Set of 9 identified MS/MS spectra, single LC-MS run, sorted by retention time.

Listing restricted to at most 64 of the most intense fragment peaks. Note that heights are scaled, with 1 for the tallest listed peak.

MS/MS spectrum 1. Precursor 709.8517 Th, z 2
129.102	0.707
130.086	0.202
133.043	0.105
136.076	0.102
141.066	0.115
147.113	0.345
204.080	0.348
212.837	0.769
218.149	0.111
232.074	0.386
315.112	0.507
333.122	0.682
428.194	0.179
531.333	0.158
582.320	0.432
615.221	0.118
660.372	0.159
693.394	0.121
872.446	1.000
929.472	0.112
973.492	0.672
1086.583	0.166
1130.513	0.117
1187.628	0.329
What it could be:
1. C[Carbamidomethyl]ATITPDEERVK - 99%
Precursor error: +1.2 ppm
Cleavages seen: 7 of 11
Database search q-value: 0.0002
Order taken from the database: C1-A2, P6-D7, E9-V11
What each peak is: y1-H2O 129.102, y1-NH3 130.086, a1 133.043, y1 147.113, a2 204.080, b2 232.074, b3-H2O 315.112, b3 333.122, b4-H2O 428.194, y4 531.333, y5 660.372, y7 872.446, y8 973.492, y9 1086.583, y10 1187.628

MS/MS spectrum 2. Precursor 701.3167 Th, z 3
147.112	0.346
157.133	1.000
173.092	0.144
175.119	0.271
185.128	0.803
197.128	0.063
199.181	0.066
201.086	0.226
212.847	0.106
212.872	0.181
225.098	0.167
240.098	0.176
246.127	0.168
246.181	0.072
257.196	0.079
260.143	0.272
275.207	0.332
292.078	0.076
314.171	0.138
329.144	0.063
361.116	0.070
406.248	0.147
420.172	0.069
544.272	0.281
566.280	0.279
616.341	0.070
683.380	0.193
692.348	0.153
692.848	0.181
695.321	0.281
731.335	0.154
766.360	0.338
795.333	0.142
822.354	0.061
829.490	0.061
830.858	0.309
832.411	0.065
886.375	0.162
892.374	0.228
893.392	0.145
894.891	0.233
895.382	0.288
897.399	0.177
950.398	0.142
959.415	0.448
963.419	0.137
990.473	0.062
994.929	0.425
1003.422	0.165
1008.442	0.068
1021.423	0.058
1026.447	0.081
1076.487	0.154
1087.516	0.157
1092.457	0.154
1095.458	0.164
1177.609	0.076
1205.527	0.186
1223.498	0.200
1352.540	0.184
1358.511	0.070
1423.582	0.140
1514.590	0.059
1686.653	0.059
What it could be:
1. LAEQAERYDEMAEC[Carbamidomethyl]MKK - 99%
Precursor error: +0.2 ppm
Cleavages seen: 13 of 16
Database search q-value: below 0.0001
Order taken from the database: E6-D9
What each peak is: y1 147.112, a2 157.133, internal AE-CO 173.092, b2 185.128, internal AE 201.086, y2-H2O 257.196, internal MK 260.143, y2 275.207, internal C[Carbamidomethyl]M 292.078, b3 314.171, internal AEQ 329.144, internal AEC[Carbamidomethyl] 361.116, y3 406.248, internal C[Carbamidomethyl]MK 420.172, y4 566.280, y5 695.321, y6 766.360, y12++ 795.333, y13-NH3++ 822.354, y13++ 830.858, y14-NH3++ 886.375, y14++ 894.891, y7 897.399, y15-H2O++ 950.398, y15++ 959.415, y16++ 994.929, y8-H2O 1008.442, y8 1026.447, b9 1076.487, b10 1205.527

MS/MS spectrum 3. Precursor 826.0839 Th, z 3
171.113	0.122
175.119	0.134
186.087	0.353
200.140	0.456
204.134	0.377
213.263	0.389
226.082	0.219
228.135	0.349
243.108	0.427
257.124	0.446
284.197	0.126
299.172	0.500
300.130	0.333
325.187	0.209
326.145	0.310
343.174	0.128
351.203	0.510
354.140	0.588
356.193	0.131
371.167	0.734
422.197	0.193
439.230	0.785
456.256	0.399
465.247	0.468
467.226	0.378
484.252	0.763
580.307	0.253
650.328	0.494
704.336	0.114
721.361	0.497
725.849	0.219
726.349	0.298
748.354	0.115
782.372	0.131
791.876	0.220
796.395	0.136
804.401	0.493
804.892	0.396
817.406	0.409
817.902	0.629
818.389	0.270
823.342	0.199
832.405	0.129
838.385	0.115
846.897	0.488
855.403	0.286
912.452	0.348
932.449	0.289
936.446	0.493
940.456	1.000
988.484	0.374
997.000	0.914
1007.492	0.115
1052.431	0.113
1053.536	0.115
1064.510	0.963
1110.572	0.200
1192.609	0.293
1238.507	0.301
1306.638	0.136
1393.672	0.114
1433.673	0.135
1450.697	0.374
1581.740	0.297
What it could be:
1. AGQNIIGLQMGSNKGASQAGQNFGK - 99%
Precursor error: +0.4 ppm
Cleavages seen: 18 of 24
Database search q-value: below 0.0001
Order taken from the database: A1-Q3, G7-L8, S17-Q18, G20-Q21, G24-K25
What each peak is: internal IG 171.113, internal GQ 186.087, internal NI-CO 200.140, y2 204.134, internal NI 228.135, internal QN 243.108, b3 257.124, internal IIG 284.197, internal GLQ 299.172, internal GQN 300.130, a4 343.174, y3 351.203, b4-NH3 354.140, internal QNI 356.193, b4 371.167, a5 456.256, y4 465.247, b5-NH3 467.226, b5 484.252, b6-NH3 580.307, y6 650.328, y7-NH3 704.336, y7 721.361, y15++ 725.849, y15++ M+1 726.349, y16-H2O++ 782.372, y8-NH3 832.405, y17-NH3++ 846.897, y17++ 855.403, y9 936.446, y19++ 940.456, y20-NH3++ 988.484, y20++ 997.000, y10 1007.492, y21++ 1053.536, y11 1064.510, y22++ 1110.572, y12 1192.609, y13 1306.638, y14 1393.672, y15-NH3 1433.673, y15 1450.697, y16 1581.740

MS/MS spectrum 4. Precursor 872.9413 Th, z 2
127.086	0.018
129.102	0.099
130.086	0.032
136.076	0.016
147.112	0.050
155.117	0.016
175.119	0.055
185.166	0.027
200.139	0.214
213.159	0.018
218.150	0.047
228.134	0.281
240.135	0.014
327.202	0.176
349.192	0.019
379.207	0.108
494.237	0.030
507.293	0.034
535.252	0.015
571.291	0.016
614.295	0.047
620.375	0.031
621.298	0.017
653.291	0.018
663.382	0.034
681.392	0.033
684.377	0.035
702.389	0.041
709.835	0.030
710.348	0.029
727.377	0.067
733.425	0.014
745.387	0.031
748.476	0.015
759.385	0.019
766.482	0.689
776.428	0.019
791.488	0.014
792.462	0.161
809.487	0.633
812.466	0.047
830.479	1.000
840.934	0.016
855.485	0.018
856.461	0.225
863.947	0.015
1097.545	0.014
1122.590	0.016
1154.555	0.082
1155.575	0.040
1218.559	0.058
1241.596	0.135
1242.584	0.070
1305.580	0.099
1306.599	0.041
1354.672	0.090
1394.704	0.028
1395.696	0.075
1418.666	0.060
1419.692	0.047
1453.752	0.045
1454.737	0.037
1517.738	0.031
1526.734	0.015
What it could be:
1. NIVLSGGSTM[Oxidation]FKDFGR - 90%
Precursor error: +3.8 ppm
Cleavages seen: 7 of 15
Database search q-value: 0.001
Order taken from the database: N1-I2, G6-K12, F14-G15
What each peak is: y1 175.119, a2 200.139, b2 228.134, b3 327.202, y3 379.207, y4 494.237, y12-CH4SO++ 621.298, y12++ 653.291, y13++ 709.835, y14-CH4SO++ 727.377, y14++ 759.385, parent-CH4SO++ 840.934, parent-H2O++ 863.947, y11-CH4SO 1154.555, y11 1218.559, y12-CH4SO 1241.596, y12 1305.580, y13-CH4SO 1354.672, y13 1418.666, y14 1517.738

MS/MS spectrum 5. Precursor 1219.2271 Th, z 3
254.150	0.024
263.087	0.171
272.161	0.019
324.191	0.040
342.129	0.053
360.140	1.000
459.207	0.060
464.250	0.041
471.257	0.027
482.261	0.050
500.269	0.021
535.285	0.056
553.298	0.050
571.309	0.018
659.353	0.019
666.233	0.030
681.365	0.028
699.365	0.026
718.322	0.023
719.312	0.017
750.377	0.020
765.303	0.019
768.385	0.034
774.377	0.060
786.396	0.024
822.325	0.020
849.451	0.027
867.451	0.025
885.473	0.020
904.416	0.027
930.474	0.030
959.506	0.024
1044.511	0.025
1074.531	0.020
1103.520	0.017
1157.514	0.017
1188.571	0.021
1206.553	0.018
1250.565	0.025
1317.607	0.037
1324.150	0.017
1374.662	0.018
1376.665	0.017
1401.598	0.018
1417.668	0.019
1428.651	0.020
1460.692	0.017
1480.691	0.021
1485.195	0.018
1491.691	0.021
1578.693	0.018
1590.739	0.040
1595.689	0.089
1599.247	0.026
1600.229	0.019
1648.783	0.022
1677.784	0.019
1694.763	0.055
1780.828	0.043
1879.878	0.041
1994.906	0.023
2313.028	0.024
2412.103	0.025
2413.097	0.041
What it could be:
1. EVLGTAQSVGC[Carbamidomethyl]TVDGKPPHDVIDGVNSGEYDVPDE - 90%
Precursor error: -1.0 ppm
Cleavages seen: 11 of 34
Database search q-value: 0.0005
Order taken from the database: E1-T5, G10-D14, G15-V21, I22-D23, G24-D31, D34-E35
What each peak is: internal LGT-H2O 254.150, y2 263.087, internal LGT 272.161, b3-H2O 324.191, y3-H2O 342.129, y3 360.140, y4 459.207, b5-H2O 482.261, b5 500.269, b6-H2O 553.298, b6 571.309, internal PPHDVI 659.353, b7-H2O 681.365, b7 699.365, b8-H2O 768.385, b8 786.396, b9-H2O 867.451, b9 885.473, b21++ 1074.531, b23++ 1188.571, b14 1417.668, y30++ 1578.693, b31-NH3++ 1590.739, b31++ 1599.247, b32++ 1648.783

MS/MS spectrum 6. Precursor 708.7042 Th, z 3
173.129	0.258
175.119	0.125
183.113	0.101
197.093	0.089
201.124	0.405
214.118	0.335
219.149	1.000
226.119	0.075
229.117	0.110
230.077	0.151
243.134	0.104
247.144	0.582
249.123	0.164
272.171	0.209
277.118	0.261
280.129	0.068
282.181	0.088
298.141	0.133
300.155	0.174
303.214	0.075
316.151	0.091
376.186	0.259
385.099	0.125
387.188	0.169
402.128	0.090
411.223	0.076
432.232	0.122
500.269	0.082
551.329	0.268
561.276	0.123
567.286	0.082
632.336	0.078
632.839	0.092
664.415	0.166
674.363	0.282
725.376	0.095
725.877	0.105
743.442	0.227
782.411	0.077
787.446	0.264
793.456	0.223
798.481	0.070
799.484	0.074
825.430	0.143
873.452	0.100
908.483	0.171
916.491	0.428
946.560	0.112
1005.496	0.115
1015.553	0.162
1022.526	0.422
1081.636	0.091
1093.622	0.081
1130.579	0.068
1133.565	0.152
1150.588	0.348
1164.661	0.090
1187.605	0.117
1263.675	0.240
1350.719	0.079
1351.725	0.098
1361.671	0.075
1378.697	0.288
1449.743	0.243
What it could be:
1. VFEVSLADLQNDEITFRK - 99%
Precursor error: +0.4 ppm
Cleavages seen: 13 of 17
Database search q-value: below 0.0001
Order taken from the database: V1-F2, S5-L6, T15-F16, R17-K18
What each peak is: internal SL-CO 173.129, internal SL-H2O 183.113, internal SL 201.124, a2 219.149, internal EV 229.117, internal EI 243.134, b2 247.144, internal TF 249.123, internal FE 277.118, internal EVS-H2O 298.141, internal LAD 300.155, y2 303.214, internal EVS 316.151, b3 376.186, internal SLAD 387.188, y4 551.329, y9-NH3++ 567.286, y10++ 632.336, y10++ M+1 632.839, y5 664.415, y12++ 725.376, y12++ M+1 725.877, y6 793.456, y14++ 825.430, y7 908.483, y8-NH3 1005.496, y8 1022.526, y9-NH3 1133.565, y9 1150.588, y10 1263.675, y11-NH3 1361.671, y11 1378.697, y12 1449.743
Further peaks fit a co-eluting peptide: DNGDVEIIEAWR (2+, m/z 708.84): y1 175.119, b2 230.077, b4 402.128, y3 432.232, y4 561.276, y5 674.363, y6 787.446, y7 916.491, y8 1015.553, y9 1130.579, y10 1187.605

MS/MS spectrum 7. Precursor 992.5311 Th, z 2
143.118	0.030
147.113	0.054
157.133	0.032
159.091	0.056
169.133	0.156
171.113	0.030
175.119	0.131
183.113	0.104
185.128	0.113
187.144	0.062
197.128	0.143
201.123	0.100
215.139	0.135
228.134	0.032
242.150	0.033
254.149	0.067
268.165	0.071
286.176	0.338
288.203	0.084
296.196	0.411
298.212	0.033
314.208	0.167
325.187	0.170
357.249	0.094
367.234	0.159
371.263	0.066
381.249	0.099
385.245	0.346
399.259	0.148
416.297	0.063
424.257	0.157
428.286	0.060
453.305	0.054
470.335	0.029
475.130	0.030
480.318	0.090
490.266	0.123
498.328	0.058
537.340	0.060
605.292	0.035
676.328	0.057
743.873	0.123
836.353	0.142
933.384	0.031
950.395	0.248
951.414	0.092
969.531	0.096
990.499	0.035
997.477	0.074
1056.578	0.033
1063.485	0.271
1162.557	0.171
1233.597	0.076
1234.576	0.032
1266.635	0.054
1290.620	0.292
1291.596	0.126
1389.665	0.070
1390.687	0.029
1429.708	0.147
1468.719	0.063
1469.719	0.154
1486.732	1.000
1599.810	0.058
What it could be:
1. VTLALPVGAVINC[Carbamidomethyl]ADNTGAK - 99%
Precursor error: +0.9 ppm
Cleavages seen: 15 of 19
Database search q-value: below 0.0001
Order taken from the database: V1-T2, N16-A19
What each peak is: internal AV-CO 143.118, y1 147.113, internal LA-CO 157.133, internal PV-CO 169.133, internal AV 171.113, b2-H2O 183.113, internal LA 185.128, internal TL-CO 187.144, internal PV 197.128, b2 201.123, internal TL 215.139, internal IN 228.134, internal PVG 254.149, internal TLA-H2O 268.165, internal TLA 286.176, b3-H2O 296.196, internal LAL 298.212, b3 314.208, internal PVGA 325.187, a4 357.249, b4-H2O 367.234, internal ALPV 381.249, b4 385.245, internal TLAL 399.259, internal PVGAV 424.257, a5 470.335, b5-H2O 480.318, y5 490.266, b5 498.328, internal PVGAVI 537.340, y6 605.292, y7 676.328, y15++ 743.873, y8 836.353, y9-NH3 933.384, y9 950.395, y10 1063.485, y11 1162.557, y12 1233.597, y13 1290.620, y14 1389.665, y15-H2O 1468.719, y15-NH3 1469.719, y15 1486.732, y16 1599.810

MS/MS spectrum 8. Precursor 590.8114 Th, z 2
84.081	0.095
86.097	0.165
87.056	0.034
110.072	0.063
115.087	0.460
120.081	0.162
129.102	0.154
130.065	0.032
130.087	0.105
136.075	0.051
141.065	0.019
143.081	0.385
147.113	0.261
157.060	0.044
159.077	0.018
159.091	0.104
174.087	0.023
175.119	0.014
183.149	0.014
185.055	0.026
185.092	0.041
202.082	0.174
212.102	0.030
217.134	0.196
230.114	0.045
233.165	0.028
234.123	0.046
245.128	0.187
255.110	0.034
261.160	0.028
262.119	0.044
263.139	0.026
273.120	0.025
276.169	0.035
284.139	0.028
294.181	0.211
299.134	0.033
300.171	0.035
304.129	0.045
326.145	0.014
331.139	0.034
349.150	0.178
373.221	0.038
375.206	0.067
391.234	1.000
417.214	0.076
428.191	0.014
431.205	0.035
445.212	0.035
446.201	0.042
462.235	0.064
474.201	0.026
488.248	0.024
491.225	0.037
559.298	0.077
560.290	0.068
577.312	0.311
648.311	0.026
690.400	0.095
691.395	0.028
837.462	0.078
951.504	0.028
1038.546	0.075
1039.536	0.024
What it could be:
1. AASNFLWPFK - 99%
Precursor error: +0.5 ppm
Cleavages seen: 8 of 9
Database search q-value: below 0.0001
Order taken from the database: none
What each peak is: imm. K-NH3 84.081, imm. L/I 86.097, imm. N 87.056, a2 115.087, imm. F 120.081, y1-H2O 129.102, y1-NH3 130.087, internal AS-H2O 141.065, b2 143.081, y1 147.113, internal AS 159.077, imm. W 159.091, internal SN-CO 174.087, internal SN 202.082, b3-H2O 212.102, internal PF-CO 217.134, b3 230.114, internal FL-CO 233.165, internal NF-CO 234.123, internal PF 245.128, internal ASN-H2O 255.110, internal FL 261.160, internal NF 262.119, internal ASN 273.120, y2-H2O 276.169, internal WP 284.139, y2 294.181, internal LW 300.171, b4-H2O 326.145, internal SNF-H2O 331.139, internal SNF 349.150, y3-H2O 373.221, y3 391.234, internal WPF 431.205, internal SNFL 462.235, b5-NH3 474.201, b5 491.225, y4-NH3 560.290, y4 577.312, y5 690.400, y6 837.462, y7 951.504, y8 1038.546

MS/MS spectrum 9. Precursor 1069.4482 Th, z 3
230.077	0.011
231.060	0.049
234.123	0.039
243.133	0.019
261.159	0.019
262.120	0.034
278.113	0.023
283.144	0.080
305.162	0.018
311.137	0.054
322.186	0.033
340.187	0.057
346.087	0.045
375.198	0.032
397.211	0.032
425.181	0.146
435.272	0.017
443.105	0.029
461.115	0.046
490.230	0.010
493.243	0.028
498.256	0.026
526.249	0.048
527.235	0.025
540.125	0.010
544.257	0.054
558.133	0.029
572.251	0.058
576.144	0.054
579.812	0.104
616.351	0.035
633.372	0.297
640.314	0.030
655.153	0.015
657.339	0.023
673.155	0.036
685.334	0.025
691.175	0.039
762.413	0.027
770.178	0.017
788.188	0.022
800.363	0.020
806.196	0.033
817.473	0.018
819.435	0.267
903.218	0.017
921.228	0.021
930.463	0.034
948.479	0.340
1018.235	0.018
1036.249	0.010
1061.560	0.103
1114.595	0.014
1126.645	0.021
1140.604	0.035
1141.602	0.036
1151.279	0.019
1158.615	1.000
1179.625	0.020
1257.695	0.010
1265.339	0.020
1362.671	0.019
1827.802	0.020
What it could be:
1. FYNFLDDDDDDDDDDNVPIEGEPTLFR - 99%
Precursor error: +2.1 ppm
Cleavages seen: 14 of 26
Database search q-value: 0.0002
Order taken from the database: F1-Y2, D7-N16, P23-T24, F26-R27
What each peak is: internal DN 230.077, internal DD 231.060, internal NF-CO 234.123, internal IE 243.133, internal FL 261.159, internal NF 262.120, internal YN 278.113, a2 283.144, y2-NH3 305.162, b2 311.137, y2 322.186, internal PIE 340.187, internal DDD 346.087, internal PIEG 397.211, b3 425.181, y3 435.272, internal DDDD 461.115, internal NFLD 490.230, internal PIEGE 526.249, a4 544.257, b4 572.251, y10++ 579.812, y5-NH3 616.351, y5 633.372, a5 657.339, b5 685.334, y6 762.413, b6 800.363, y7 819.435, y8-H2O 930.463, y8 948.479, y9 1061.560, y10-H2O 1140.604, y10-H2O M+1 1141.602, y10 1158.615, y11 1257.695

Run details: organism=Dreissena polymorpha. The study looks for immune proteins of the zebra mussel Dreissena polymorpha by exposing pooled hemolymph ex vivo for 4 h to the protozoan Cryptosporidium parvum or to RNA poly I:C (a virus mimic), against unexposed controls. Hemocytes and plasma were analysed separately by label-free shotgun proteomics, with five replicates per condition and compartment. Proteolytic enzyme: trypsin. Mass spectrometer: Q Exactive HF.